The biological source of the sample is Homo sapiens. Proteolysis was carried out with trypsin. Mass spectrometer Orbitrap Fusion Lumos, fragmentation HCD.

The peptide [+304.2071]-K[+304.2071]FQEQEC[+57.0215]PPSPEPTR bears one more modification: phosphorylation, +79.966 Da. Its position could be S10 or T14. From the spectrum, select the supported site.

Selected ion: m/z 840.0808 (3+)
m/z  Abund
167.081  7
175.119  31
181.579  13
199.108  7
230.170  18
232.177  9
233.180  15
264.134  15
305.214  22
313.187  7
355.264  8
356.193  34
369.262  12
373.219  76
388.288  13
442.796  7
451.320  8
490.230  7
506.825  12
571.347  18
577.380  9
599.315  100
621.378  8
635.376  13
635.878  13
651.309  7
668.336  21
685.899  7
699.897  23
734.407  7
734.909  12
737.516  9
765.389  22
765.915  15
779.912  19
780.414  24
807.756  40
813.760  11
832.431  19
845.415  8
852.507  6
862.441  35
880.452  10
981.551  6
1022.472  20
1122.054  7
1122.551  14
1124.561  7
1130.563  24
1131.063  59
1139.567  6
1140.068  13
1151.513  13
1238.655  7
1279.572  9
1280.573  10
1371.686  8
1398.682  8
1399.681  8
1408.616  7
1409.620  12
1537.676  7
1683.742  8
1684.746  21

The peptide is [+304.2071]-K[+304.2071]FQEQEC[+57.0215]PPS[+79.9663]PEPTR; the site is S10. A fit to y3 at 373.219 and y5 at 599.315 is obtained with S10 and not with T14.

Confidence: near certain, 99%
Assignments: y1 175.119, y3 373.219, y5 599.315, b1 737.516, b1++ 369.262, b2++ 442.796, b3++ 506.825, b4++ 571.347, b5++ 635.376, b6++ 699.897, b7++ 779.912, y3-NH3 356.193, y6-H3PO4 668.336, y7-H3PO4 765.389, y8-H3PO4 862.441, y9-H3PO4 1022.472, y10-H3PO4 1151.513, y11-H3PO4 1279.572, y12-H3PO4 1408.616, y14-H3PO4 1683.742, int. PT 199.108, intact tag 305.214, b5++ isotope 635.878, b7++ isotope 780.414, y11-H3PO4 isotope 1280.573, y12-H3PO4 isotope 1409.620